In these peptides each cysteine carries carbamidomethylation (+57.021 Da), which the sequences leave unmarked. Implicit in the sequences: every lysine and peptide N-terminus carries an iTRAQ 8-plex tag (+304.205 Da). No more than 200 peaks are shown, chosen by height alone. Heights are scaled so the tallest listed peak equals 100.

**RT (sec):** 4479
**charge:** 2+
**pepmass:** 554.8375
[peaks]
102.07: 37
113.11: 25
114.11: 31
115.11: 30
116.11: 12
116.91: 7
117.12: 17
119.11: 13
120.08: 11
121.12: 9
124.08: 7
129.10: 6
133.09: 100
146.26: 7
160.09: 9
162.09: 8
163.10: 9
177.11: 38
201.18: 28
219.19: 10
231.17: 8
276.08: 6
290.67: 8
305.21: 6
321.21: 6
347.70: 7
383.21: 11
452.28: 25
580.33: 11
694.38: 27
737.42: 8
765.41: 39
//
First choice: FQNALLV (0.50) or FQNALIV (0.50)
Peak annotations (first sequence): 231.17 -> y2; 452.28 -> b1; 580.33 -> b2; 694.38 -> b3; 765.41 -> b4; 737.42 -> a4; 305.21 -> whole tag; 113.11 -> tag reporter; 114.11 -> tag reporter; 115.11 -> tag reporter; 116.11 -> tag reporter; 117.12 -> tag reporter; 119.11 -> tag reporter; 121.12 -> tag reporter

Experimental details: The specimen is from Homo sapiens. Experimental condition: material: uterosacral ligament connective tissue. The digest was prepared with trypsin. Instrument used: Q Exactive.